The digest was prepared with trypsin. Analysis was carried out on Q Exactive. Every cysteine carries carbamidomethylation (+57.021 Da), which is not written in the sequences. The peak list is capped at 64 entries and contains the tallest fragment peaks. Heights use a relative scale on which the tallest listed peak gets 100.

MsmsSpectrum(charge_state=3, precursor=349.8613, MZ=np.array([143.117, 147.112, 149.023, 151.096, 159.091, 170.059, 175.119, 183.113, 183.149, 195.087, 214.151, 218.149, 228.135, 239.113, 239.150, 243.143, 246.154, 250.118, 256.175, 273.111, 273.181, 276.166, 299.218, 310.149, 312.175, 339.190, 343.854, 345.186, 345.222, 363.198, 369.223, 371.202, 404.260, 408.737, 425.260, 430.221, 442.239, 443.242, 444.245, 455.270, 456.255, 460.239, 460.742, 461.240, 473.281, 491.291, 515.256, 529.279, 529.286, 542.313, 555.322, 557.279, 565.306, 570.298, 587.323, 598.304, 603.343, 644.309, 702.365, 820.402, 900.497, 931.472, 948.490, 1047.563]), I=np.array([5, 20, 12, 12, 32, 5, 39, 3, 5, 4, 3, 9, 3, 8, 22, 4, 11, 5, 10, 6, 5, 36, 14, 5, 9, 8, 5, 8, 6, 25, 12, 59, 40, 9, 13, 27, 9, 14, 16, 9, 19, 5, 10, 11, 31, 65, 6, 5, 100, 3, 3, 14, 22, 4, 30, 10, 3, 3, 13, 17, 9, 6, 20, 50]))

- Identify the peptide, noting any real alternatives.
  VRDWSTRK [99%]

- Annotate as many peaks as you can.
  [(147.112, "y(1)+"), (159.091, "imm(W)"), (239.150, "b(2)-NH3+"), (256.175, "b(2)+"), (339.190, "y(5)++"), (343.854, "prec-H2O+++"), (345.186, "int(STR)"), (371.202, "b(3)+"), (404.260, "y(3)+"), (473.281, "y(4)-H2O+"), (491.291, "y(4)+"), (529.286, "a(4)+"), (557.279, "b(4)+"), (644.309, "b(5)+"), (931.472, "y(7)-NH3+"), (948.490, "y(7)+"), (1047.563, "prec+")]